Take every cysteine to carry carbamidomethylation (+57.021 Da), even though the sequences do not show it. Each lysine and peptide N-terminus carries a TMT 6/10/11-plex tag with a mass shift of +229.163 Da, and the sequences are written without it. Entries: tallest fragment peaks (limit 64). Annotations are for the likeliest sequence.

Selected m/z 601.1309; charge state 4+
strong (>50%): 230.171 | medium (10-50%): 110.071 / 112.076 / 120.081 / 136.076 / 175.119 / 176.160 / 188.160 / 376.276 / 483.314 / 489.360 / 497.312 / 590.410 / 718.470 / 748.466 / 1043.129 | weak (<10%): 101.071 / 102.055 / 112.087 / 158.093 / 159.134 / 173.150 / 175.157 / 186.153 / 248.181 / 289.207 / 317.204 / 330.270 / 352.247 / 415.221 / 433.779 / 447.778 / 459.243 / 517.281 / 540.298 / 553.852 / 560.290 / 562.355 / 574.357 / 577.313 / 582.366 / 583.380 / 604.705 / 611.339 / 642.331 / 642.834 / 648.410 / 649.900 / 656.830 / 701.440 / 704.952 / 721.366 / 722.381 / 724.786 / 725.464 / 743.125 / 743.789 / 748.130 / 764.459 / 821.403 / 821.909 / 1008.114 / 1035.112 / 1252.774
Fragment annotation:
- 230.171: tag ion
- 376.276: y1
- 590.410: y3
- 136.076: imm(Y)
- 497.312: b5++
- 718.470: y4
- 489.360: y2
- 447.778: b4++
- 704.952: y8++
- 648.410: y7++
- 582.366: b7++
- 553.852: b6++
- 317.204: b1
- 604.705: b10+++
- 101.071: imm(Q)
- 701.440: y4-NH3
- 289.207: a1
Match: SGKYVLGYKQTLK
Estimated confidence: secure
Molecular formula: C101[13C]16H193N21[15N]4O27
Theoretical neutral mass: 2400.4916 Da
Mass error: +1.2 ppm
Matched intensity: 43%
Backbone bonds with an ion: 9 of 12
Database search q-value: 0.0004
Protein: Large ribosomal subunit protein eL30 (Rpl30, P62889)
Residues: 24-36
Organism: Mus musculus
Neutral mass: 2400.494 Da
Order not fixed by the main ion series: G2-Y4, Y8-K9

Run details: In terms of species, the sample is from Mus musculus. Recorded for this sample: strain: C3H/10T1/2; material: cell lysate; extract: 4xS1m aptamer RNA pulldown, RNase A eluate. The protease used was trypsin. Fragmentation: HCD; instrument: LTQ Orbitrap Elite.